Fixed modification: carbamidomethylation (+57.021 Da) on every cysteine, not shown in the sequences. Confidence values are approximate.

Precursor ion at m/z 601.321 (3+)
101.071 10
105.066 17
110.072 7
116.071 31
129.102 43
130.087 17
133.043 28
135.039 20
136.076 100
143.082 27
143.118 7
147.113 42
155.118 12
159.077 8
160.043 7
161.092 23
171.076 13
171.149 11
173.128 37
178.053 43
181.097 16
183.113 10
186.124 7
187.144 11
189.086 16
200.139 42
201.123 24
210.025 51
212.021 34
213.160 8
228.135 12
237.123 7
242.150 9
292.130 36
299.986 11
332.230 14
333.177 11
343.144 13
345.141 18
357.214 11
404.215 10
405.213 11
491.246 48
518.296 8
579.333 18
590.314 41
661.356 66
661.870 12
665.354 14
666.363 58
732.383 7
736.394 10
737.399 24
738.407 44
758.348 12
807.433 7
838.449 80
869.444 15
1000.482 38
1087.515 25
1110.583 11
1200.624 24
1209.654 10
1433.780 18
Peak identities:
m/z 147.113: y1
m/z 332.230: y3
m/z 518.296: y5
m/z 732.383: y7
m/z 869.444: y8
m/z 1110.583: y10
m/z 1209.654: y11
m/z 661.870: y12 2+
m/z 807.433: y14 2+
m/z 189.086: b2
m/z 129.102: y1-H2O
m/z 130.087: y1-NH3
m/z 1433.780: y13-NH3
m/z 171.076: b2-H2O
m/z 161.092: a2
m/z 405.213: YQL internal
m/z 101.071: immonium Q
m/z 110.072: immonium H
m/z 136.076: immonium Y
Candidates, best first:
1) STYQLVLQHDVADGKK: 99%
Molecular formula: C79H128N22O26 | Monoisotopic mass: 1800.9370 Da | Explained intensity: 26% | Bonds covered: 9 of 15 | Order taken from the database: S1-T2, Y3-Q4, L7-Q8, D10-V11, A12-D13, G14-K15

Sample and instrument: The digest was prepared with trypsin. The measurements were made on Orbitrap Fusion. The software merged each recognised isotope cluster into one peak at charge 1.